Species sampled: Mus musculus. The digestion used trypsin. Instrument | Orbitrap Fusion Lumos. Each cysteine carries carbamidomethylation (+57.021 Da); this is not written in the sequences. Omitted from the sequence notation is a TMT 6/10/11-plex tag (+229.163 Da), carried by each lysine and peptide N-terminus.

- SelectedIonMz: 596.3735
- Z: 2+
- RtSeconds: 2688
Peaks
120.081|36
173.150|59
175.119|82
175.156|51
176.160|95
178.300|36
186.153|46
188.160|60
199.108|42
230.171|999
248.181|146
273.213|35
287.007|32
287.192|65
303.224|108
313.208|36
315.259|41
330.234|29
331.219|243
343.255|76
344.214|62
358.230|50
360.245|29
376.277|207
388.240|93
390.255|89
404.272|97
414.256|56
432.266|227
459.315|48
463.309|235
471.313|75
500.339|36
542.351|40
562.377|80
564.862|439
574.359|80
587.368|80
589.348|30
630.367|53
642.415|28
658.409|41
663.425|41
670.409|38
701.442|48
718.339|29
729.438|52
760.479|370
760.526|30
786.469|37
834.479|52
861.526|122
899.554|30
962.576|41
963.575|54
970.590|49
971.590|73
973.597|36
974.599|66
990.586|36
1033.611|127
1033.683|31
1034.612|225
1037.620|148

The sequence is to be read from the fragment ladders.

The neutral mass of the precursor (m/z 596.3735, 2+) is 1190.732 Da.

y series, C-terminal residue first, counted from water plus a proton (19.018):
y1 376.277: +357.259 = K(+229.16)
y2 463.309: +87.032 = S
y3 562.377: +99.068 = V
y4 663.425: +101.048 = T
y5 760.479: +97.054 = P
y6 861.526: +101.047 = T
Final y -> MH+: 330.21 = T with the terminal +229.16

The b ladder begins at 1.007 (a proton) and is read from the N-terminus:
b1 331.219: +330.212 = T with the terminal +229.16
b2 432.266: +101.047 = T
b4 630.367: +198.101 = a mass that would fit P + T
b5 729.438: +99.071 = V
MH+ minus water minus the last b ion: 444.29 = a mass that would fit K(+229.16) + S

Answer: the peptide is TTPTVSK, with calculated mass 1190.728 Da.

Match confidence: 99%
Peak annotations:
tag ion	230.171
a1	303.224
b1	331.219
y1	376.277
a2	404.272
b2-H2O	414.256
b2	432.266
y2	463.309
y3	562.377
parent-H2O++	587.368
b4	630.367
y4	663.425
a5	701.442
b5	729.438
y5	760.479
y6	861.526